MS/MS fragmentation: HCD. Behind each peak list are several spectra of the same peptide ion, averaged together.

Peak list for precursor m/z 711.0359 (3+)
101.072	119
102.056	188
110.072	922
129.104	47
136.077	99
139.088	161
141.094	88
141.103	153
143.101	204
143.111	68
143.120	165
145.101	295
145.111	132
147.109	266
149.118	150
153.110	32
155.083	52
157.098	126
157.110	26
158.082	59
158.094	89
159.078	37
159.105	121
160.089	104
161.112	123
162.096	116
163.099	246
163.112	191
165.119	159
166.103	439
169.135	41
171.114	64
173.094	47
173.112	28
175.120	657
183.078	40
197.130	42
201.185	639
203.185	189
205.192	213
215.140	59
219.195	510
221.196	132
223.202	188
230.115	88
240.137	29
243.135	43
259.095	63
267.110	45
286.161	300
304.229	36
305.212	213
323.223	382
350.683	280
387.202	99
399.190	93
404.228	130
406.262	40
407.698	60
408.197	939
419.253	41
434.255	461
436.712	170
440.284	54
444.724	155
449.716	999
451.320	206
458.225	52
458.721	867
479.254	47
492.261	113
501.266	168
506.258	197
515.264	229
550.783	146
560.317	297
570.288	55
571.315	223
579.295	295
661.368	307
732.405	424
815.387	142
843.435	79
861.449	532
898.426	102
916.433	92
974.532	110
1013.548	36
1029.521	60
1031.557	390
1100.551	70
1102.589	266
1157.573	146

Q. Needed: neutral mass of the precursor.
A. 2130.086 Da, calculated as (m/z − 1.00728) × 3.

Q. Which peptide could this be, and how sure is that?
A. [iTRAQ8plex]-EHEDTLAGIEATGVTQR
Assignment confidence: 99%
Runners-up: none

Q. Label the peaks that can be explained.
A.
- Q immonium, 101.072
- E immonium, 102.056
- H immonium, 110.072
- int. GV-CO, 129.104
- int. GI-CO, 143.120
- int. AT-CO, 145.101
- int. AT-H2O, 155.083
- int. GV, 157.098
- y1-H2O, 157.110
- y1-NH3, 158.094
- int. TG, 159.078
- int. GI, 171.114
- int. AT, 173.094
- y1, 175.120
- int. TL-H2O, 197.130
- int. TL, 215.140
- int. TQ, 230.115
- int. IE, 243.135
- int. HE, 267.110
- b2++, 286.161
- tag ion, 305.212
- b3++, 350.683
- y3-NH3, 387.202
- b4-H2O++, 399.190
- y3, 404.228
- a1, 406.262
- b4++, 408.197
- b1, 434.255
- b5-H2O++, 449.716
- b5++, 458.721
- y9-NH3++, 479.254
- b6-H2O++, 506.258
- b6++, 515.264
- b7++, 550.783
- y5, 560.317
- b8-H2O++, 570.288
- b2, 571.315
- b8++, 579.295
- y6, 661.368
- y7, 732.405
- b4, 815.387
- y8-H2O, 843.435
- y8, 861.449
- b5-H2O, 898.426
- b5, 916.433
- y9, 974.532
- y10-H2O, 1013.548
- b6, 1029.521
- y10, 1031.557
- b7, 1100.551
- y11, 1102.589
- b8, 1157.573

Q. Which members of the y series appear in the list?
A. y1, y3, y5, y6, y7, y8, y9, y10 and y11.